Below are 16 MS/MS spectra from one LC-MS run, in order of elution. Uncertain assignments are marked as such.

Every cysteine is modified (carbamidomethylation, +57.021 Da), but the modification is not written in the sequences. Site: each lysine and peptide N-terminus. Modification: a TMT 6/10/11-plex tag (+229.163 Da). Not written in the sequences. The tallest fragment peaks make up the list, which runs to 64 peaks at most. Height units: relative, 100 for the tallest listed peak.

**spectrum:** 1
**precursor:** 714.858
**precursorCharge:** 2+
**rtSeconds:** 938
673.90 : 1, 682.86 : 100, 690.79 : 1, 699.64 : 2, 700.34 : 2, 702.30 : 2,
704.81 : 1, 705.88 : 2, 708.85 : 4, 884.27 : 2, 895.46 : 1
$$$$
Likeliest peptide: QVM[+15.9949]YQQSSGR [0.60]
Observed mass: 1427.701 Da
Annotation: nothing assigned

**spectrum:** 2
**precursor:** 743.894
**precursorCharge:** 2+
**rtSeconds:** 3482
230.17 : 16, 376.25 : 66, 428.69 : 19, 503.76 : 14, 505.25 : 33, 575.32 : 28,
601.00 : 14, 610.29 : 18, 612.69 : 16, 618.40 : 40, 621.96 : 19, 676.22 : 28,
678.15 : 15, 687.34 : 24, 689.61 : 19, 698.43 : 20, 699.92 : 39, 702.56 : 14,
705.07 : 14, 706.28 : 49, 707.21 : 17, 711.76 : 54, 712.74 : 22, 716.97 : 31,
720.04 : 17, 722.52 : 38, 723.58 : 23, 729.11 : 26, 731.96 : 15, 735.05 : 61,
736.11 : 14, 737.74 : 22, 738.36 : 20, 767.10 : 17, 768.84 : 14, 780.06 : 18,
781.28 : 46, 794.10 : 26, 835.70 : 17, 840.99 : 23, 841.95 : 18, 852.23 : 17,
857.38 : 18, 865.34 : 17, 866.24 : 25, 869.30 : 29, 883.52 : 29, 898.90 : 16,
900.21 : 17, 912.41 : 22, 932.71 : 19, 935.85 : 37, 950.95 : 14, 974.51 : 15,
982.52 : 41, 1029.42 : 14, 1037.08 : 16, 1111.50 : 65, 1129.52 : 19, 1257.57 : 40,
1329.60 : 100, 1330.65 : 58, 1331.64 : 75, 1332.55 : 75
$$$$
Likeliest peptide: GCQMYLEK [0.99]
PTMs: only the fixed ones; Backbone bonds with an ion: 6 of 7; Species: Homo sapiens; Observed mass: 1485.773 Da
Annotation:
376.25: y1
505.25: y2
575.32: b3
601.00: y7 2+
618.40: y3
706.28: b4
707.21: b4 M+1
735.05: precursor-H2O 2+
781.28: y4
852.23: b5-NH3
869.30: b5
912.41: y5
982.52: b6
1111.50: b7

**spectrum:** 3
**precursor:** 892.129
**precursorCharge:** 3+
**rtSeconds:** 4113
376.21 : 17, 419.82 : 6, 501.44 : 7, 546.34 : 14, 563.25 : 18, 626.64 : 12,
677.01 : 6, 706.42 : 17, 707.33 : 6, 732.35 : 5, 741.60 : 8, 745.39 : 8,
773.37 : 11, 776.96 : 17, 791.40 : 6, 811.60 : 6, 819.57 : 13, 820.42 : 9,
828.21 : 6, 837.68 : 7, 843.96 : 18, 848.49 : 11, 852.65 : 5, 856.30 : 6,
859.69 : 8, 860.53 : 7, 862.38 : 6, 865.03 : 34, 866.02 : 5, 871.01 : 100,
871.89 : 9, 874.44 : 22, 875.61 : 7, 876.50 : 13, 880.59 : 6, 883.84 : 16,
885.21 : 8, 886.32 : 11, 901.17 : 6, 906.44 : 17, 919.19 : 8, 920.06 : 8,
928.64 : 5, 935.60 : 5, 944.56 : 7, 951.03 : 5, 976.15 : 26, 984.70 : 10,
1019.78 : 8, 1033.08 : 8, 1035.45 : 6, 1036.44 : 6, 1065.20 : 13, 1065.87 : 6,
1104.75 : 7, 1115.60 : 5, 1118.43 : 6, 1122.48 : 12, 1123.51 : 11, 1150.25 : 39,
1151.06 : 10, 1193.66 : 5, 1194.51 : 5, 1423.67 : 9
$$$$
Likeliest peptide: M[+15.9949]PHVQYIHTEASESLCGLK [0.99]
PTMs: oxidation on M1; Backbone bonds with an ion: 12 of 18; Species: Homo sapiens; Observed mass: 2673.365 Da
Annotation:
376.21: y1
419.82: b5 2+
501.44: b6 2+
546.34: y3
677.01: b9 2+
706.42: y4
707.33: y4 M+1
732.35: b10-H2O 2+
741.60: b10 2+
776.96: b11 2+
819.57: y5
837.68: y13 2+
886.32: precursor-H2O 3+
906.44: y6
928.64: b14 2+
976.15: b15-H2O 2+
1035.45: y7
1065.20: b16 2+
1122.48: y8
1150.25: b18 2+
1193.66: y9
1423.67: y11

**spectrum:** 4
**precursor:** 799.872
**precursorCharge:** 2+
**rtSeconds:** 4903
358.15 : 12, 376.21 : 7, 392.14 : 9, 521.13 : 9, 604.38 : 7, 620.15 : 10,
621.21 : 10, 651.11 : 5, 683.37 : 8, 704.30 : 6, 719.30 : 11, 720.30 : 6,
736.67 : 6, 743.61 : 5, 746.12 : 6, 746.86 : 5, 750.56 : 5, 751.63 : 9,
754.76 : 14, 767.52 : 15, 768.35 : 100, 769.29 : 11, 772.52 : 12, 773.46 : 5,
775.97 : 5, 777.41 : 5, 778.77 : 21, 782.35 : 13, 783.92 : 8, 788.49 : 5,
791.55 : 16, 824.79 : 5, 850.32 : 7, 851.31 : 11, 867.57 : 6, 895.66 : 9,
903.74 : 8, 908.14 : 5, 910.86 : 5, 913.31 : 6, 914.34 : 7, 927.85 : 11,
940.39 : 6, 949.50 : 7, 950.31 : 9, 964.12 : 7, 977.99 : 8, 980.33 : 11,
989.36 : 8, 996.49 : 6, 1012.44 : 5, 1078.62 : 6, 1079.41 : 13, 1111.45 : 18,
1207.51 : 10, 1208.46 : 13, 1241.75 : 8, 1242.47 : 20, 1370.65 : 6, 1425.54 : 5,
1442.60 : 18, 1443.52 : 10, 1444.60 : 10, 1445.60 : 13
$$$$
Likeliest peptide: QMMVMVEECGR [0.90]
PTMs: only the fixed ones; Backbone bonds with an ion: 7 of 10; Species: Homo sapiens; Observed mass: 1597.729 Da
Annotation:
358.15: b1
392.14: y3
521.13: y4
620.15: b3
719.30: b4
720.30: b4 M+1
850.32: b5
949.50: b6
1078.62: b7
1207.51: b8

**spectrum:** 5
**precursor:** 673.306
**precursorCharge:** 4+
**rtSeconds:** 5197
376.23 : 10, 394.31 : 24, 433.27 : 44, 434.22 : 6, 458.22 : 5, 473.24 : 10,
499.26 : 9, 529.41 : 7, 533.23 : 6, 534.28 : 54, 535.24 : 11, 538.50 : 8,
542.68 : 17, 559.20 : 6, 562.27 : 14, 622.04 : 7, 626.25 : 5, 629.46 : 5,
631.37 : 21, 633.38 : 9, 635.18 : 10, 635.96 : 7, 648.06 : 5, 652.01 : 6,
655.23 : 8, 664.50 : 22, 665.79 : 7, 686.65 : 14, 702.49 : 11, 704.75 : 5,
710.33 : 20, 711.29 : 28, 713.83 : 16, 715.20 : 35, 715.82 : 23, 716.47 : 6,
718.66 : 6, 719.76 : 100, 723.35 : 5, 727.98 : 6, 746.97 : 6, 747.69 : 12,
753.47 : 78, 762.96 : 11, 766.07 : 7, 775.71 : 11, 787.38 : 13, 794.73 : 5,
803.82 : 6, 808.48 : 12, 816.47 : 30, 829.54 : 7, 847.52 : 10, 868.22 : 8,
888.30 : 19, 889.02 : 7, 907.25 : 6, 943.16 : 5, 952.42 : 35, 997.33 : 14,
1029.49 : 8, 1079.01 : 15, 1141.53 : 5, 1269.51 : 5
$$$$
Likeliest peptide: SFDCEESGQCWCQPGVTGK [0.99]
PTMs: only the fixed ones; Backbone bonds with an ion: 13 of 18; Species: Homo sapiens; Observed mass: 2689.195 Da
Annotation:
376.23: y1
394.31: y6 2+
433.27: y2
434.22: y2 M+1
458.22: y7 2+
499.26: b6 2+
534.28: y3
535.24: y3 M+1
538.50: y8 2+
542.68: b7 2+
626.25: b9-H2O 2+
631.37: y9 2+
633.38: y4
635.18: b9 2+
702.49: y10-H2O 2+
711.29: y10 2+ or a4
715.20: b10 2+
775.71: y11 2+
787.38: y6
803.82: y12 2+
808.48: b11 2+
847.52: y13 2+
868.22: b5
888.30: b12 2+
952.42: b13 2+
997.33: b6
1029.49: b15 2+
1079.01: b16 2+
1141.53: b8
1269.51: b9

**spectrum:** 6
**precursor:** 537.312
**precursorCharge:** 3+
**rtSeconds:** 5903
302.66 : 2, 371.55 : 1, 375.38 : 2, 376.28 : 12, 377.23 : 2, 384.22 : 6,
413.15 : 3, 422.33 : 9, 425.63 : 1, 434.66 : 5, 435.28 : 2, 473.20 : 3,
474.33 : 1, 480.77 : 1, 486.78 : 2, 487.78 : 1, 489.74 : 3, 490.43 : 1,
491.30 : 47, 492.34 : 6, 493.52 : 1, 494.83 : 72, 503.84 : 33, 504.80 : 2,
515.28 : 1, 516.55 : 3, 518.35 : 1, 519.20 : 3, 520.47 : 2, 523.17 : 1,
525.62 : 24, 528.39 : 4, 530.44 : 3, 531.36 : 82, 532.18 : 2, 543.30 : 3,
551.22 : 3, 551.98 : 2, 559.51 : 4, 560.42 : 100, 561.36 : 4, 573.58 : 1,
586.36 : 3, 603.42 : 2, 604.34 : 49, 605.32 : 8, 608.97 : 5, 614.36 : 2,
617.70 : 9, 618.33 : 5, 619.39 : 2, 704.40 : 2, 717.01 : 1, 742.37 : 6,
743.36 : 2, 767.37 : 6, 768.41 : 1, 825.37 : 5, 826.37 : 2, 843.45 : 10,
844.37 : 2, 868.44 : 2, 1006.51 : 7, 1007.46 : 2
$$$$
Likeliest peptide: LAEAQTYLDK [0.99]
PTMs: only the fixed ones; Backbone bonds with an ion: 6 of 9; Observed mass: 1608.914 Da
Annotation:
302.66: y3 2+
376.28: y1
377.23: y1 M+1
384.22: y4 2+
422.33: b6 2+
434.66: y5 2+
473.20: y2-H2O
489.74: y6-H2O 2+
491.30: y2
492.34: y2 M+1
494.83: b7-H2O 2+
503.84: b7 2+
525.62: y7-H2O 2+ or y7-NH3 2+
531.36: precursor-H2O 3+
543.30: b3
560.42: b8 2+
604.34: y3
605.32: y3 M+1
617.70: b9 2+
742.37: b5
743.36: b5 M+1
767.37: y4
768.41: y4 M+1
843.45: b6
844.37: b6 M+1
868.44: y5
1006.51: b7
1007.46: b7 M+1

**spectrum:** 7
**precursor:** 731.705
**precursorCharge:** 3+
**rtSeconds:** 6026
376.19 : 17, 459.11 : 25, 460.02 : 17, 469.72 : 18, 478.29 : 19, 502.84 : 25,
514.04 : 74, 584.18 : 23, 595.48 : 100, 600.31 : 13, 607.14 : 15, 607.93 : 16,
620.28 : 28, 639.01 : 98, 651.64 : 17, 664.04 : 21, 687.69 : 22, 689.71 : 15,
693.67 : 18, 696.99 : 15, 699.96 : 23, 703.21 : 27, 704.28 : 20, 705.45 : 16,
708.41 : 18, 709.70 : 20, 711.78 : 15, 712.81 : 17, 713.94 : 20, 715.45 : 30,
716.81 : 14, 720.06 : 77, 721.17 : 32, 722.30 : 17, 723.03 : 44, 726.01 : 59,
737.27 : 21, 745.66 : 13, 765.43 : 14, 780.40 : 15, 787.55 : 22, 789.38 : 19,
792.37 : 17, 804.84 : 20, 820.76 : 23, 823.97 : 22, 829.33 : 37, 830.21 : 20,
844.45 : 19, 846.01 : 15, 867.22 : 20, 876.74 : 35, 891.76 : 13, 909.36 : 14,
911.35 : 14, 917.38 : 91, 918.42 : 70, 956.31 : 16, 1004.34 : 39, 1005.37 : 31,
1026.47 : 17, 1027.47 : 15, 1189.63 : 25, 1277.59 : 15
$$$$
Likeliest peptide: YQYLSAAYSPVTTDTQR [0.90]
PTMs: only the fixed ones; Backbone bonds with an ion: 5 of 16; Species: Homo sapiens; Observed mass: 2192.093 Da
Annotation:
459.11: y8 2+
502.84: y9 2+
584.18: y10 2+
595.48: b8 2+
620.28: y5
639.01: b9 2+
687.69: b10 2+
703.21: y6-H2O
726.01: precursor-H2O 3+
780.40: b4-NH3
787.55: b12 2+
917.38: y8
1004.34: y9
1005.37: y9 M+1
1026.47: b7
1189.63: b8

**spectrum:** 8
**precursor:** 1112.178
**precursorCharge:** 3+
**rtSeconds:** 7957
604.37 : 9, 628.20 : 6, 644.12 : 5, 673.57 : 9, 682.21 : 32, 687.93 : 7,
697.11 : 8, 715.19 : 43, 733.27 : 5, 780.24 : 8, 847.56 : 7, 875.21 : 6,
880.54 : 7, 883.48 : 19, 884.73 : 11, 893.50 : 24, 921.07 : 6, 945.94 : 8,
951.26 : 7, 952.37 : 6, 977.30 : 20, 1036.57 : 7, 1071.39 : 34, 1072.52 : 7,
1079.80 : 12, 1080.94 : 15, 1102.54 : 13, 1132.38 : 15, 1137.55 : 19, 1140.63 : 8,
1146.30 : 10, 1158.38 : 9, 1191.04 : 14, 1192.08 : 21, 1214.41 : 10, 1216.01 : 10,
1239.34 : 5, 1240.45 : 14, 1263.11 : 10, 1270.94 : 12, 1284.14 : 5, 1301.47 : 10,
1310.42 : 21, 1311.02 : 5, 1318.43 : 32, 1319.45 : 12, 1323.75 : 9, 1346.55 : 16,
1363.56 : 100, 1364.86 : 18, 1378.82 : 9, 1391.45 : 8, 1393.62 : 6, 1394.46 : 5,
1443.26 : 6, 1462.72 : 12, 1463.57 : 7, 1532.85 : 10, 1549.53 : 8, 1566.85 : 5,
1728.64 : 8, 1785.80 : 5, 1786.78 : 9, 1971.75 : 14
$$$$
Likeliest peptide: DDPSAPCVSCPCPLSVPSNNFAEGCVLR [0.90]
PTMs: only the fixed ones; Backbone bonds with an ion: 11 of 27; Species: Homo sapiens; Observed mass: 3333.512 Da
Annotation:
604.37: y5
644.12: b4
682.21: y12 2+
715.19: b5
733.27: y6
880.54: y16 2+
893.50: b14 2+
977.30: b16-H2O 2+
1071.39: b8
1072.52: b8 M+1
1132.38: y20 2+
1158.38: b9
1301.47: b22 2+ or y23-H2O 2+
1310.42: y23 2+
1318.43: b10
1319.45: b10 M+1
1346.55: y12-NH3 or y24 2+
1363.56: y12
1462.72: y13
1463.57: y13 M+1
1549.53: y14
1785.80: b14
1971.75: b16

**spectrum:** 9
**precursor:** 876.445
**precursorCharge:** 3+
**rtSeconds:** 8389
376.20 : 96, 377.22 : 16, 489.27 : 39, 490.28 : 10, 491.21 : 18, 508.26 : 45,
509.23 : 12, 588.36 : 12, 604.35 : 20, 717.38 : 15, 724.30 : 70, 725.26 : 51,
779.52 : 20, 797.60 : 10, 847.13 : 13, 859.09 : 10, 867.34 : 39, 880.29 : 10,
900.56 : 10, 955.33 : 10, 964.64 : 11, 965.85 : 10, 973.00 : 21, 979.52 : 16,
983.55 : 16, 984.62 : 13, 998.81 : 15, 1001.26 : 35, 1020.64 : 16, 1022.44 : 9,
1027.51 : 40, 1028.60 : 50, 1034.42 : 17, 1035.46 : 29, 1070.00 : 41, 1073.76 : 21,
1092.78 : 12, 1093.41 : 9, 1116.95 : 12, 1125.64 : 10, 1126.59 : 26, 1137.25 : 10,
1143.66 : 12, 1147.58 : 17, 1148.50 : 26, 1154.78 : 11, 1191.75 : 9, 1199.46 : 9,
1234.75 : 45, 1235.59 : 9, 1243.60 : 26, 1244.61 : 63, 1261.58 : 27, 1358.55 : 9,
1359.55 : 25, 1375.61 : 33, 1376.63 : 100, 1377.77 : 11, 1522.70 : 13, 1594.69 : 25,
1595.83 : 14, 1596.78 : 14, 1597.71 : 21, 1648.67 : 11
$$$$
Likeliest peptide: VLQQGDISECCEPYMVLK [0.90]
PTMs: only the fixed ones; Backbone bonds with an ion: 9 of 17; Species: Homo sapiens; Observed mass: 2626.313 Da
Annotation:
376.20: y1
377.22: y1 M+1
489.27: y2
490.28: y2 M+1
588.36: y3
779.52: y10 2+
979.52: y6
983.55: b7
984.62: b7 M+1
1020.64: b15 2+ or y15-H2O 2+
1070.00: b16 2+
1093.41: y16 2+
1126.59: b17 2+
1199.46: b9
1359.55: b10
1648.67: b12

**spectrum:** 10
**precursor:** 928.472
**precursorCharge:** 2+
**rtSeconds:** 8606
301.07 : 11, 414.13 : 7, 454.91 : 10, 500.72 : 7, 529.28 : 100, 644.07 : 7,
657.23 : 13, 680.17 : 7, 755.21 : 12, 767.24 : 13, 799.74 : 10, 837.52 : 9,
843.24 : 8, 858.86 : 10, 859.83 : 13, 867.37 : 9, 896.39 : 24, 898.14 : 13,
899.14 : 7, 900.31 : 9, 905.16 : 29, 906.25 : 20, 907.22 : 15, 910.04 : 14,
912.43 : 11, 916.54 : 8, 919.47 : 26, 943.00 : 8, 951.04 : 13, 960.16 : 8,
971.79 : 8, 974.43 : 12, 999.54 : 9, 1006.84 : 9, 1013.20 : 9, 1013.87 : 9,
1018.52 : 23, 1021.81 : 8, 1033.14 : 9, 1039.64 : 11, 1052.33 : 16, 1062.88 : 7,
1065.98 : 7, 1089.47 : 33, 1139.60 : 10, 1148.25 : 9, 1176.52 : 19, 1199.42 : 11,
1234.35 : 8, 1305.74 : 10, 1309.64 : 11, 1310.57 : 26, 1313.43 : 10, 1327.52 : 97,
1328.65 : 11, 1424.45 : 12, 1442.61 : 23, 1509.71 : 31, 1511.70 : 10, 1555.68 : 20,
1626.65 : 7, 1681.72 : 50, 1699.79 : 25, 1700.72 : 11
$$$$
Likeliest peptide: ALDQFTLASFGEGDR [0.99]
PTMs: only the fixed ones; Backbone bonds with an ion: 10 of 14; Species: Homo sapiens; Observed mass: 1854.929 Da
Annotation:
301.07: b1
414.13: b2
529.28: b3
657.23: b4
680.17: y6
767.24: y7
919.47: precursor-H2O 2+
1018.52: b7
1052.33: y10
1089.47: b8
1176.52: b9
1199.42: y11
1310.57: y12-NH3
1327.52: y12
1328.65: y12 M+1
1442.61: y13
1509.71: b12
1555.68: y14
1681.72: b14

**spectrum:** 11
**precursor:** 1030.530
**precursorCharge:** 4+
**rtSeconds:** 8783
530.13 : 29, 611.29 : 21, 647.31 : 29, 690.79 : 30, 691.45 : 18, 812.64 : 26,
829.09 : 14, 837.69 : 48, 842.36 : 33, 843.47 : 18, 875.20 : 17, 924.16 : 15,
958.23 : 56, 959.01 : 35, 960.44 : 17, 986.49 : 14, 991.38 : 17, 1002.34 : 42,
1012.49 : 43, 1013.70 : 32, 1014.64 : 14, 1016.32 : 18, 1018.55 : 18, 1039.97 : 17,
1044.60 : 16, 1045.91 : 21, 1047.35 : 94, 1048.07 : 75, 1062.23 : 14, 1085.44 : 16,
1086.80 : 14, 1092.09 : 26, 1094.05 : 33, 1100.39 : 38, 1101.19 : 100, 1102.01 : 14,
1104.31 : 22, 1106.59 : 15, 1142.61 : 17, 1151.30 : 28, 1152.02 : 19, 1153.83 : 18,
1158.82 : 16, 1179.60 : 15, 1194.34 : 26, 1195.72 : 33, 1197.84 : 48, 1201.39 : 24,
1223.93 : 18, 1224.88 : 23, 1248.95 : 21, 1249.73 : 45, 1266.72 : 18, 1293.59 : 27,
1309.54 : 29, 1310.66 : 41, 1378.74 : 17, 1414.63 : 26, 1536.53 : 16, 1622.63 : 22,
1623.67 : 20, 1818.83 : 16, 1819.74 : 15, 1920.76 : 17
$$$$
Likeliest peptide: AMVADNSLYDPESPVTPSTPGSPPVSPGPLSPGGTPGK [0.90]
PTMs: only the fixed ones; Backbone bonds with an ion: 12 of 37; Species: Homo sapiens; Observed mass: 4118.091 Da
Annotation:
530.13: y3
647.31: y12 2+
690.79: y13 2+
837.69: y16 2+
842.36: y7
843.47: y7 M+1
958.23: y19 2+
960.44: b16 2+
1094.05: b19-H2O 2+
1100.39: y22 2+
1142.61: b20-H2O 2+ or y23-NH3 2+
1152.02: b20 2+
1194.34: b9
1223.93: b22 2+
1248.95: y25 2+
1293.59: y12
1309.54: b10
1622.63: b13
1623.67: b13 M+1
1818.83: b15
1819.74: b15 M+1

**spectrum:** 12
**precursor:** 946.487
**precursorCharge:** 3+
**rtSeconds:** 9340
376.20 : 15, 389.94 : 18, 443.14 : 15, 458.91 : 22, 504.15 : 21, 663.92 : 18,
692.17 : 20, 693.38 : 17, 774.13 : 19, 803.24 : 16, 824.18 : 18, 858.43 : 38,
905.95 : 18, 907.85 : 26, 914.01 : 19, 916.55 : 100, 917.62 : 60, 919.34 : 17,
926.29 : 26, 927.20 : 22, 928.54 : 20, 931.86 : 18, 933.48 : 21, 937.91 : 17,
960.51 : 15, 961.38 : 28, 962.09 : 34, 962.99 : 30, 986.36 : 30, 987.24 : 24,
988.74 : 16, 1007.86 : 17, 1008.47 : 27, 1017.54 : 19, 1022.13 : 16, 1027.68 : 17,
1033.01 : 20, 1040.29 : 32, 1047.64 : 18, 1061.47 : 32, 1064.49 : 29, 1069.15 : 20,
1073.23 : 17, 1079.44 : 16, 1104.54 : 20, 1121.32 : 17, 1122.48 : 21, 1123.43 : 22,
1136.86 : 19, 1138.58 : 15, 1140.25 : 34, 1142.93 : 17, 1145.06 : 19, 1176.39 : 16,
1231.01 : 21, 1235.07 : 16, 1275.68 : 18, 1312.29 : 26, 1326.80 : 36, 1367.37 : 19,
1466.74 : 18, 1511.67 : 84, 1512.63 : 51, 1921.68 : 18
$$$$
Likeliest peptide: QESTVSFNPYEPELAPWAADK [0.90]
PTMs: only the fixed ones; Backbone bonds with an ion: 10 of 20; Species: Homo sapiens; Observed mass: 2836.439 Da
Annotation:
376.20: y1
458.91: y6 2+
663.92: y10 2+
692.17: b10 2+
858.43: y13 2+
916.55: y6
917.62: y6 M+1
926.29: b14 2+
961.38: b15 2+
1008.47: b7
1033.01: y16 2+
1073.23: y17-H2O 2+
1104.54: b8-H2O
1122.48: b8
1138.58: b18 2+
1176.39: y19 2+
1326.80: y10
1511.67: b11
1512.63: b11 M+1

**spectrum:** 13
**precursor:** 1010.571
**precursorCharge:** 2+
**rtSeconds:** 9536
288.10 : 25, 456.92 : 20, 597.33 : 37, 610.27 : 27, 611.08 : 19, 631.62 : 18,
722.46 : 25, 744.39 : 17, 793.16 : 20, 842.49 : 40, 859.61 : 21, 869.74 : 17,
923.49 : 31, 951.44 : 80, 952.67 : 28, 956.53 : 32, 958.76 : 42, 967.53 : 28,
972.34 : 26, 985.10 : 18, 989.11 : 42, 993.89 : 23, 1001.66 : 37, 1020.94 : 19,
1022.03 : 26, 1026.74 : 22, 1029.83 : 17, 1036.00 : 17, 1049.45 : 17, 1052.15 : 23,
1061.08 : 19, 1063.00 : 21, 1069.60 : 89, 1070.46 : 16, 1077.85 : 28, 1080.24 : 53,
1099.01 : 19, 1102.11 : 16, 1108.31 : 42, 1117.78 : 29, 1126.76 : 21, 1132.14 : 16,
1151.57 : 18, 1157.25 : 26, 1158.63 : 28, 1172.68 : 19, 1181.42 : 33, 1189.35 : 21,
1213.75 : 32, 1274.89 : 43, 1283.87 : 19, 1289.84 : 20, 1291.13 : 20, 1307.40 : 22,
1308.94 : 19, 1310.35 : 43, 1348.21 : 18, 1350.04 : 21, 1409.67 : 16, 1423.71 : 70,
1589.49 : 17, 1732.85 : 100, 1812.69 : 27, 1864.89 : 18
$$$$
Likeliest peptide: IQELENLPGSLPPDLR [0.90]
PTMs: only the fixed ones; Backbone bonds with an ion: 5 of 15; Species: Homo sapiens; Observed mass: 2019.127 Da
Annotation:
288.10: y2
597.33: y5
842.49: b5
951.44: y9
956.53: b6
1001.66: precursor-H2O 2+
1069.60: b7
1070.46: b7 M+1
1423.71: b11
1732.85: b14

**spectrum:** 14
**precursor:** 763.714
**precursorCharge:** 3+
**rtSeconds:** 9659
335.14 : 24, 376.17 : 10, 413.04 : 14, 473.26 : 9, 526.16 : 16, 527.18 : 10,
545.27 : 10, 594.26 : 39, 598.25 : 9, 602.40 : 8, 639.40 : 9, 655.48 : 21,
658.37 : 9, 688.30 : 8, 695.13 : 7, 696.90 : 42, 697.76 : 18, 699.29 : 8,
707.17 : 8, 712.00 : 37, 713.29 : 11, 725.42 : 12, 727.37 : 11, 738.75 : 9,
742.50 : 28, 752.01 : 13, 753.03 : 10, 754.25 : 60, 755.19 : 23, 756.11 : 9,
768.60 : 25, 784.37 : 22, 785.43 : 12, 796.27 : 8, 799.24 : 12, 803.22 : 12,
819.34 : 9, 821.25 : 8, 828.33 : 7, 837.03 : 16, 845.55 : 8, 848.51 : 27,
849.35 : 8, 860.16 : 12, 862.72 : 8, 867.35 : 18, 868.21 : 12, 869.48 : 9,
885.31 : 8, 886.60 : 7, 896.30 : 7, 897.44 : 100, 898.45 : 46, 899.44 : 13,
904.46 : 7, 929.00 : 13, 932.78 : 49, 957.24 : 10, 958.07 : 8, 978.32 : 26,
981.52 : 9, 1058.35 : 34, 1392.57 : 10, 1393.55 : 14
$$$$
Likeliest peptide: DISPAALPGEELLCCVCR [0.90]
PTMs: only the fixed ones; Backbone bonds with an ion: 11 of 17; Species: Homo sapiens; Observed mass: 2288.120 Da
Annotation:
335.14: y2
526.16: b9 2+
545.27: b3
594.26: y4
639.40: y10-H2O 2+
655.48: b11 2+
696.90: y11 2+
712.00: b12 2+
713.29: b5
754.25: y5
755.19: y5 M+1
768.60: b13 2+
784.37: b6
785.43: b6 M+1
848.51: b14 2+
867.35: y6
868.21: y6 M+1
869.48: a7
897.44: b7
898.45: b7 M+1
978.32: b16 2+
1058.35: b17 2+
1392.57: y11

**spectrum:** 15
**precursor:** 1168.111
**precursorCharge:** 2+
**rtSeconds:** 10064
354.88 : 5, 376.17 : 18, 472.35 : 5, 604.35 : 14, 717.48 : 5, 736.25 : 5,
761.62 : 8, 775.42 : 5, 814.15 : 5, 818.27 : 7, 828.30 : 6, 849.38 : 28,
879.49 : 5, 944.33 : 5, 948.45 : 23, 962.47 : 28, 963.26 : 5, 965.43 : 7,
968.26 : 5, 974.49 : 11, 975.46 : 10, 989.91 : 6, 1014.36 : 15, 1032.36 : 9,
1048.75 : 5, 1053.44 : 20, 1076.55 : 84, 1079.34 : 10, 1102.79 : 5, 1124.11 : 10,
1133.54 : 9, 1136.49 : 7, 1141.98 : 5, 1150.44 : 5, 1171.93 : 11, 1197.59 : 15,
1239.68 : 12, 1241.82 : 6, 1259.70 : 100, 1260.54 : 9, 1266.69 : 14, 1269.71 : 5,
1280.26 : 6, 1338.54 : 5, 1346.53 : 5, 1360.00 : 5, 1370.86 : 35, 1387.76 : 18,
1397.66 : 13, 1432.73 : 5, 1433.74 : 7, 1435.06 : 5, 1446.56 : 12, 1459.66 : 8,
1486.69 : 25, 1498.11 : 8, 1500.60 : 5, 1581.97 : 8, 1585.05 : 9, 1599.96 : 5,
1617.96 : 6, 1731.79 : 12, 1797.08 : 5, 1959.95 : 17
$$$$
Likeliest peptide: DMMELVQPSISGVDLDK [0.90]
PTMs: only the fixed ones; Backbone bonds with an ion: 7 of 16; Species: Homo sapiens; Observed mass: 2334.207 Da
Annotation:
376.17: y1
604.35: y3
736.25: b4
849.38: b5
948.45: b6
962.47: y7
1076.55: b7
1241.82: y10-H2O
1259.70: y10
1387.76: y11
1432.73: a11
1486.69: y12
1500.60: b12-NH3
1581.97: y13-H2O
1599.96: y13
1731.79: b14
1959.95: b16

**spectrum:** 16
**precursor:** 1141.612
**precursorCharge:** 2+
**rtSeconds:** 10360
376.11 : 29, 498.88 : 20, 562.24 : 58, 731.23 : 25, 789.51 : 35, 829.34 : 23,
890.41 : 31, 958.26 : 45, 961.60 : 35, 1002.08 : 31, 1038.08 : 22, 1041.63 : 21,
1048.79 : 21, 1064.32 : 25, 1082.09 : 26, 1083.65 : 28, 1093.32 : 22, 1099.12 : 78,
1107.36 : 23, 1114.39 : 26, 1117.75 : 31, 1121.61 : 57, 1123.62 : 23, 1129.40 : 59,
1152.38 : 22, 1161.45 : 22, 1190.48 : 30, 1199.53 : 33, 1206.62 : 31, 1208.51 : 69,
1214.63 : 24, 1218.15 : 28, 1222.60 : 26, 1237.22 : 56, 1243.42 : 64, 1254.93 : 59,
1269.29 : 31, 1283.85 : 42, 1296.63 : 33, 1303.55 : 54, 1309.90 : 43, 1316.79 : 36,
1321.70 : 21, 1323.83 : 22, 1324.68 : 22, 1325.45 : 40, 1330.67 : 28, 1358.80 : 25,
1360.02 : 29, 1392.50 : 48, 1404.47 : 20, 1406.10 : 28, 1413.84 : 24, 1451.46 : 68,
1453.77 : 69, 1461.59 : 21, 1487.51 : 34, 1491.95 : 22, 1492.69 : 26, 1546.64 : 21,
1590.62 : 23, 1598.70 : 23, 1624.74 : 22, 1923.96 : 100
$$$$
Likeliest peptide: EPLMEEYSIATQVWK [0.99]
PTMs: only the fixed ones; Backbone bonds with an ion: 10 of 14; Species: Homo sapiens; Observed mass: 2281.209 Da
Annotation:
376.11: y1
562.24: y2
789.51: y4
829.34: b5
890.41: y5
958.26: b6
961.60: y6
1121.61: b7
1161.45: y8
1190.48: b8-H2O
1208.51: b8
1303.55: b9-H2O
1321.70: b9
1392.50: b10
1453.77: y10
1923.96: y14

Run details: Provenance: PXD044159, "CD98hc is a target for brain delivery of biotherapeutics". The sample is from Homo sapiens. Brain capillaries lysed in DDM buffer, sonicated, reduced/alkylated, TCA-precipitated, LysC/trypsin digested, TMT 10-plex labelled, pooled, high-pH reversed-phase fractionated into 8 fractions; LC-MS2/MS3 on Orbitrap Fusion. Proteolysis: trypsin. Fragment spectra were generated by CID and measured on Orbitrap Fusion. Low-resolution MS/MS; allow 0.5 m/z on fragment masses.